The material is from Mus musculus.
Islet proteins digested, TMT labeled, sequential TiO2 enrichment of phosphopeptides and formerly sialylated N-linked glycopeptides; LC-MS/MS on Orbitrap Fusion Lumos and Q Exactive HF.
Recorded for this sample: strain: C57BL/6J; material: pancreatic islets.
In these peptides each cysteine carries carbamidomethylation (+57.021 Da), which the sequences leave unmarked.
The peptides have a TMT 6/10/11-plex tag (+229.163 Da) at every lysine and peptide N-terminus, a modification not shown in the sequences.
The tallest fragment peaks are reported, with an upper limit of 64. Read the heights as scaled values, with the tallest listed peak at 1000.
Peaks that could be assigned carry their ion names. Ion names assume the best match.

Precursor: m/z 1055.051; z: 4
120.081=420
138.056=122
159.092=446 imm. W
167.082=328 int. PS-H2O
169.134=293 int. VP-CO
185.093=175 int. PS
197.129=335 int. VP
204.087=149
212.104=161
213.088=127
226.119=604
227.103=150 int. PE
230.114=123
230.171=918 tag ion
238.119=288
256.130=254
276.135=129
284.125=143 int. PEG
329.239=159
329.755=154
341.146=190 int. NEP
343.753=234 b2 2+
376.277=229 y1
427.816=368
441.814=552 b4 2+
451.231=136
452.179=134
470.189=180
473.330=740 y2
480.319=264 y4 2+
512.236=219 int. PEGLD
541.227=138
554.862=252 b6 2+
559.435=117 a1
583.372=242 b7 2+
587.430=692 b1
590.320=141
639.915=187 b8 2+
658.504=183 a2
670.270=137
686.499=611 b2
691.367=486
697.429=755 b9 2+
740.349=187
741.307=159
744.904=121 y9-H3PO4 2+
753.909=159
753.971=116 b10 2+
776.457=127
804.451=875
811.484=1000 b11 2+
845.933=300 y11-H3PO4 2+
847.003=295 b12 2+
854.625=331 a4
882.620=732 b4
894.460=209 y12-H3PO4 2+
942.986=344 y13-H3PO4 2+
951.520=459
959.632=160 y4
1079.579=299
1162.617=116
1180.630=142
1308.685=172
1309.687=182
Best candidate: KVPVPEGLDLDAWINEPPSDS[Phospho]ESEDEKPK
Conf.: 35%
Other candidates: KVPVPEGLDLDAWINEPPS[Phospho]DSESEDEKPK, probability 35%; KVPVPEGLDLDAWINEPPSDSES[Phospho]EDEKPK, probability 25%
Same sequence; the site is what is uncertain.
Species: Mus musculus
Observed mass: 4216.175 Da